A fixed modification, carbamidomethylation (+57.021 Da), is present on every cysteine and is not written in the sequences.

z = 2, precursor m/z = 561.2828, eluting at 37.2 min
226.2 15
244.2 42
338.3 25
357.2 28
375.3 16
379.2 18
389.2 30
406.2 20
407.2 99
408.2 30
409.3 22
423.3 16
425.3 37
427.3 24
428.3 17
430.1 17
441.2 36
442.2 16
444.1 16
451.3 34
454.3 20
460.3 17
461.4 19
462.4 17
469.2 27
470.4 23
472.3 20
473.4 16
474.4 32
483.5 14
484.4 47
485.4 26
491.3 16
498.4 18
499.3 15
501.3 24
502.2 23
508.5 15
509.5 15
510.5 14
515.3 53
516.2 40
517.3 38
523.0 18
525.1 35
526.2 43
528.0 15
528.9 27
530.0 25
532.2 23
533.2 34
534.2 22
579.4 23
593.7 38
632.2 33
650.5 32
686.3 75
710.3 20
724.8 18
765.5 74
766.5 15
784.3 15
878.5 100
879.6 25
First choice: NELDAQIYR
Confidence: very strong
Mods: none
Precursor mass error: -0.2 ppm
Share of listed intensity explained: 25%
Bond coverage: 6 of 8
Neutral mass: 1120.551 Da
Fragment ions: [(338.3, "y2 +YR"), (451.3, "y3 +I"), (579.4, "y4 +Q"), (650.5, "y5 +A"), (765.5, "y6 +D"), (878.5, "y7 +L"), (244.2, "b2 +NE"), (357.2, "b3 +L"), (472.3, "b4 +D"), (226.2, "b2-H2O"), (454.3, "b4-H2O"), (766.5, "y6+i"), (879.6, "y7+i")]

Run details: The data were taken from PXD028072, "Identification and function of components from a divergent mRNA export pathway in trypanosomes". The analysed material came from Trypanosoma cruzi Dm28c. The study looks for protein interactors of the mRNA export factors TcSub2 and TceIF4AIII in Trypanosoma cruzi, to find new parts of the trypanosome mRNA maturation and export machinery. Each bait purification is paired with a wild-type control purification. Experimental condition: strain: Dm28c; genotype: wild type. Proteins were cut into peptides with trypsin. The experiment used LTQ Orbitrap XL ETD as its mass spectrometer. Expect fragment mass errors of up to 0.5 m/z.